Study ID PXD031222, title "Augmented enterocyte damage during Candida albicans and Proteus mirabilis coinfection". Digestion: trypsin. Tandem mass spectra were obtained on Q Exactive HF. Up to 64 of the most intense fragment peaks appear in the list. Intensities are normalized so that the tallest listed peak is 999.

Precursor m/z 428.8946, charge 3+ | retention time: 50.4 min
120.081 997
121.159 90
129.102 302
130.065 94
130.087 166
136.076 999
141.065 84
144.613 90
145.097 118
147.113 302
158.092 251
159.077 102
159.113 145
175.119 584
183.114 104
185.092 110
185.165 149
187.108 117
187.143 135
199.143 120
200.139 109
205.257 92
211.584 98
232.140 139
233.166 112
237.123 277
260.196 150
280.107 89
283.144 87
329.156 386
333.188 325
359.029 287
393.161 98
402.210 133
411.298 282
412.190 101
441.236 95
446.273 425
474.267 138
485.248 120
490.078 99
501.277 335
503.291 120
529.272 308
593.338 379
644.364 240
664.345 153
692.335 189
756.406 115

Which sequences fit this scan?
RGDTVYFITGR, 99%

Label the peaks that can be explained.
  175.119 y1
  232.140 y2
  333.188 y3
  446.273 y4
  593.338 y5
  756.406 y6
  329.156 b3
  529.272 b5
  692.335 b6
  158.092 y1-NH3
  412.190 b4-H2O
  501.277 a5
  664.345 a6
  141.065 int TG-H2O
  159.077 int TG
  120.081 imm. F
  136.076 imm. Y

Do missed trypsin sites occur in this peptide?
Yes; the enzyme missed 1, after R1.

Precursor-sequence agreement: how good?
The calculated m/z comes out at 428.8947, for an error of -0.2 ppm.

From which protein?
Class B acid phosphatase (aphA, B4ET41, Proteus mirabilis), residues 129 to 139.

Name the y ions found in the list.
y1, y2, y3, y4, y5 and y6.